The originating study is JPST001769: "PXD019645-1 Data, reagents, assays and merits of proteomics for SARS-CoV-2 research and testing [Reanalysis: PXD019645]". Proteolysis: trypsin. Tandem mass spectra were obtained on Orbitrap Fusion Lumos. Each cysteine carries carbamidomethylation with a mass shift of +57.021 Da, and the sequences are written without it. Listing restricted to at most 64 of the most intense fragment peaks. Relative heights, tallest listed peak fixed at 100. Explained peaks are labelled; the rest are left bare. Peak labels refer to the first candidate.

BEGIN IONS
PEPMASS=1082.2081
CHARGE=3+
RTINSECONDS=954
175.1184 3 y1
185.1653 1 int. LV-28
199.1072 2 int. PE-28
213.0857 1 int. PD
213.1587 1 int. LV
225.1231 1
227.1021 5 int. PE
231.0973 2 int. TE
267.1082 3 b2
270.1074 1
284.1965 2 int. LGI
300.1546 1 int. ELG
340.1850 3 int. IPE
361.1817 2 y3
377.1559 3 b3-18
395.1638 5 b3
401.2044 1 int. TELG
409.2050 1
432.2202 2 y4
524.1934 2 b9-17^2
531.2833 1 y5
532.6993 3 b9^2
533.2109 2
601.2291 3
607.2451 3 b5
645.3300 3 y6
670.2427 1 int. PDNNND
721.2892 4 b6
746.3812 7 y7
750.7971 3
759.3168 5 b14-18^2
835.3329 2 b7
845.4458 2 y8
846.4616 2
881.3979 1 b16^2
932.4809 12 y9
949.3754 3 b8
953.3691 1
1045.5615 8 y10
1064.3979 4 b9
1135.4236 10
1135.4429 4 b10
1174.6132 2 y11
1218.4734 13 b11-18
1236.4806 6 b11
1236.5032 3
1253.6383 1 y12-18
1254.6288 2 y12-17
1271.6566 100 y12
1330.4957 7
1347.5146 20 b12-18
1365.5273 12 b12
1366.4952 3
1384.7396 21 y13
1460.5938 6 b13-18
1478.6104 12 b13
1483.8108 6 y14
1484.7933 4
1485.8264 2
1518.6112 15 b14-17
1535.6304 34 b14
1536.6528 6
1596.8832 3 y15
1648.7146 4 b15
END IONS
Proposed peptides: {"HEQPDNNNDATELGILVIPEISVTNVAGER": "99%"}
Chemical formula: C137H222N40O51
Measured neutral mass: 3243.602 Da